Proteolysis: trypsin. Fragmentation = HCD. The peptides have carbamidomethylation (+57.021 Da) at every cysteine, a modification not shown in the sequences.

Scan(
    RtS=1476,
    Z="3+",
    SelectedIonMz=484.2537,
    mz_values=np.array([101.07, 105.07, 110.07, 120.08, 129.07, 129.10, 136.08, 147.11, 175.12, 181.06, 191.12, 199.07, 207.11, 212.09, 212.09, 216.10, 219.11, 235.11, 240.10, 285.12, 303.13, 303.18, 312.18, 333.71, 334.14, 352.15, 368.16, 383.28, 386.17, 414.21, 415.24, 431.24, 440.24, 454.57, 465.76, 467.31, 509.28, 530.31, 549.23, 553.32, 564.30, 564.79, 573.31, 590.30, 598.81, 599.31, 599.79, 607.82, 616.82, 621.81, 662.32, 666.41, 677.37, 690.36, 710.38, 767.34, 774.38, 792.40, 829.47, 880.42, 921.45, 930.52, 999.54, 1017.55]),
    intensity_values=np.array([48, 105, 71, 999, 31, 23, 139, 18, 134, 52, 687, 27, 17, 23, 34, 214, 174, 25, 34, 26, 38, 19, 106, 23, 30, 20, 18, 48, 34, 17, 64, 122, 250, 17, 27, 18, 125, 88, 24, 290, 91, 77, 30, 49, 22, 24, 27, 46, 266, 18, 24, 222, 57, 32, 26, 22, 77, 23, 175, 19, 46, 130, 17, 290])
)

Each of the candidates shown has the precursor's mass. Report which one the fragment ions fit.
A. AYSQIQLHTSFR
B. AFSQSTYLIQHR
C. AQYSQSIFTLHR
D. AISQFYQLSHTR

The answer is B.

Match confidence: 0.99
Peak annotations:
imm(Q): 101.07
imm(H): 110.07
imm(F): 120.08
imm(Y): 136.08
y1: 175.12
a2: 191.12
int(FS-CO): 207.11
int(SQ): 216.10
b2: 219.11
int(FS): 235.11
int(SQS-H2O): 285.12
int(SQS): 303.13
y2: 312.18
y5^2: 333.71
int(STY-H2O): 334.14
int(STY): 352.15
y6^2: 415.24
y3: 440.24
y7^2: 465.76
y8^2: 509.28
y4: 553.32
y9-H2O^2: 564.30
y9-NH3^2: 564.79
y9^2: 573.31
y10-H2O^2: 607.82
y10^2: 616.82
y5: 666.41
y11^2: 690.36
b7-H2O: 767.34
y6: 829.47
b8-H2O: 880.42
y7: 930.52
y8-H2O: 999.54
y8: 1017.55